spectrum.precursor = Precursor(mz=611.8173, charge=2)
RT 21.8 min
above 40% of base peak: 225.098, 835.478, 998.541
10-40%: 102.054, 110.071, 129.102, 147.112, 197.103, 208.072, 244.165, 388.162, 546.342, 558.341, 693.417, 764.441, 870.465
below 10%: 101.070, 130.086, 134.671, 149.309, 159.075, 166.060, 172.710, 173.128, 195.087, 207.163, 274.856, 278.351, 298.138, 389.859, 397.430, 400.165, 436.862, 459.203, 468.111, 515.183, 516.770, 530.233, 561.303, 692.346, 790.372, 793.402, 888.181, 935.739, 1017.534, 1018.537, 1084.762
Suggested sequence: SHYAAFSVGRK - almost certain, 99%
Mods: none | Mass error: -4.4 ppm | Matched intensity: 63% | Protein: Complement C1q tumor necrosis factor-related protein 1 (C1QTNF1, Q9BXJ1) | Location: 143-153 | Protein's organism: Homo sapiens | Measured neutral mass: 1221.620 Da | Order not shown by the fragments: S1-H2, S7-R10
Matched peaks:
* 110.071 = H immonium
* 129.102 = y1-H2O
* 130.086 = y1-NH3
* 147.112 = y1
* 197.103 = a2
* 225.098 = b2
* 388.162 = b3
* 459.203 = b4
* 530.233 = b5
* 546.342 = y5
* 693.417 = y6
* 764.441 = y7
* 835.478 = y8
* 998.541 = y9

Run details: The sample was taken from Homo sapiens. Proteins were subjected to digestion with trypsin. The fragmentation method was HCD.